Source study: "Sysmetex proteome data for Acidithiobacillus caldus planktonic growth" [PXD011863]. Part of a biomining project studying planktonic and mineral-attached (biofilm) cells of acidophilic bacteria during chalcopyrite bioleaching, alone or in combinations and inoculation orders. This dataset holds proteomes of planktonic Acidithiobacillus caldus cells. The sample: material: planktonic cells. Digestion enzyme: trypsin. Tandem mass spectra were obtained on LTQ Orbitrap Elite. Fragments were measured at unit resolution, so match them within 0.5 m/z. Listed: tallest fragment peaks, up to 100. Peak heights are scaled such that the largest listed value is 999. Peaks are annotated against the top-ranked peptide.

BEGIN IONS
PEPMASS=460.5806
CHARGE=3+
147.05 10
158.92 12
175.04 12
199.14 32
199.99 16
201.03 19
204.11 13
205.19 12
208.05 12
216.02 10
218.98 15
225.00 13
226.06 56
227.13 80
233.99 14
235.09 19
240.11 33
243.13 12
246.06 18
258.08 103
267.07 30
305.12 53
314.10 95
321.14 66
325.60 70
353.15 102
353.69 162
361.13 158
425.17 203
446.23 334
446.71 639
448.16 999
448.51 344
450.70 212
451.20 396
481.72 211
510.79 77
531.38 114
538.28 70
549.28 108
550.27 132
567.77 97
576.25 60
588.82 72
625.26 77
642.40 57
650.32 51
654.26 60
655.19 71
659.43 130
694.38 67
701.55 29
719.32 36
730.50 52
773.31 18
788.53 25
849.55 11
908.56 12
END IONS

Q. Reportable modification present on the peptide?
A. No.

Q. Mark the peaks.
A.
mz,ion
305.12,y3
531.38,y5
659.43,y6
730.50,y7
650.32,b6
325.60,b6++
361.13,b7++
425.17,b8++
481.72,b9++
538.28,b10++
588.82,b11++
642.40,y6-NH3

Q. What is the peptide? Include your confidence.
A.
- GHTPEQAQIITGK, 99%

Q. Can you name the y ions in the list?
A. y3, y5, y6 and y7.

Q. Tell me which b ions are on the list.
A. b6, b7, b8, b9, b10 and b11.